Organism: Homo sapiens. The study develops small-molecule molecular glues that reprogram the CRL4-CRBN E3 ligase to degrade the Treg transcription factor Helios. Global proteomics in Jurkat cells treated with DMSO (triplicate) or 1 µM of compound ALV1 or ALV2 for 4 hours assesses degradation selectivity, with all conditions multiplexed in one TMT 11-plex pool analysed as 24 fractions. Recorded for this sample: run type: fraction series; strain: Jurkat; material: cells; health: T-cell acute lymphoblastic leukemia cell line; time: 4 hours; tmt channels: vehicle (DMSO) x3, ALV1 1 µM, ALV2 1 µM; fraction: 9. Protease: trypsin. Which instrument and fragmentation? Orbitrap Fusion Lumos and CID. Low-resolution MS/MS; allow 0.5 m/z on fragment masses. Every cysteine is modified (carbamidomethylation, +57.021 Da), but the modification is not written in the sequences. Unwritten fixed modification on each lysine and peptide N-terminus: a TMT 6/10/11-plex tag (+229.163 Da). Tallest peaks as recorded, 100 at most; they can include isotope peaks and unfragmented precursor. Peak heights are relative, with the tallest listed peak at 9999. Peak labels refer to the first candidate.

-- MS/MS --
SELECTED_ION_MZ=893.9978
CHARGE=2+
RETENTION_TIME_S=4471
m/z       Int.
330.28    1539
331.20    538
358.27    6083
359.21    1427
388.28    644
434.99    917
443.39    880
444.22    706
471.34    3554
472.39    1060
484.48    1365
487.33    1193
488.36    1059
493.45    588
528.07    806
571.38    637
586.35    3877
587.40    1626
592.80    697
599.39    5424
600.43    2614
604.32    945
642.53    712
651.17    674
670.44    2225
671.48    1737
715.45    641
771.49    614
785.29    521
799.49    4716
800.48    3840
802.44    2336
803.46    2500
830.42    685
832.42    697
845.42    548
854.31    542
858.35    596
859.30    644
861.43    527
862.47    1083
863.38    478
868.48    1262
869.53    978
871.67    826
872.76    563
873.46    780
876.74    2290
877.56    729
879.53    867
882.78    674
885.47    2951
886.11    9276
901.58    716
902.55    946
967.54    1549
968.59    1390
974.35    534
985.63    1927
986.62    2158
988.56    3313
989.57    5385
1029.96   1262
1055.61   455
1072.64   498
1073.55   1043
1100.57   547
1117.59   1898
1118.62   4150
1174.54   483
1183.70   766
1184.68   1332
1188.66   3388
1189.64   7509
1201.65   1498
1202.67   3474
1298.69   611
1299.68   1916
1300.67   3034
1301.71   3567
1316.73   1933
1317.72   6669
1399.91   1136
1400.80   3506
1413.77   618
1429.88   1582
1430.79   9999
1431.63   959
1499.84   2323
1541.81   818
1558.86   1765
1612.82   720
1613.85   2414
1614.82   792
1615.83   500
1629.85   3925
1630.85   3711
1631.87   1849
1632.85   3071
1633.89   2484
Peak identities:
m/z 388.28: y3 +VNR
m/z 487.33: y4 +V
m/z 586.35: y5 +V
m/z 715.45: y6 +E
m/z 802.44: y7 +S
m/z 901.58: y8 +V
m/z 988.56: y9 +S
m/z 1117.59: y10 +E
m/z 1188.66: y11 +A
m/z 1316.73: y12 +Q
m/z 1429.88: y13 +L
m/z 358.27: b1 +Q
m/z 471.34: b2 +L
m/z 599.39: b3 +Q
m/z 670.44: b4 +A
m/z 799.49: b5 +E
m/z 985.63: b7 +SV
m/z 1072.64: b8 +S
m/z 1201.65: b9 +E
m/z 1300.67: b10 +V
m/z 1399.91: b11 +V
m/z 1612.82: b13 +VN
m/z 1100.57: y10-NH3
m/z 1298.69: y12-H2O
m/z 1299.68: y12-NH3
m/z 868.48: b6-H2O
m/z 967.54: b7-H2O
m/z 1055.61: b8-NH3
m/z 1183.70: b9-H2O
m/z 1184.68: b9-NH3
m/z 330.28: a1
m/z 443.39: a2
m/z 571.38: a3
m/z 642.53: a4
m/z 771.49: a5
m/z 359.21: b1 M+1
m/z 472.39: b2 M+1
m/z 587.40: y5 M+1
m/z 600.43: b3 M+1
Best match: QLQAESVSEVVVNR
Confidence: confident
Other possibilities: nothing close
PTMs: only the fixed ones
Molecular formula: C73[13C]4H132N21[15N]O26
Calculated mass: 1785.9788 Da
Precursor error: +1.3 ppm
Bonds covered: 12 of 13
Source protein: DNA-directed RNA polymerase, mitochondrial (POLRMT, O00411)
Location: 72-85
Neutral mass: 1785.981 Da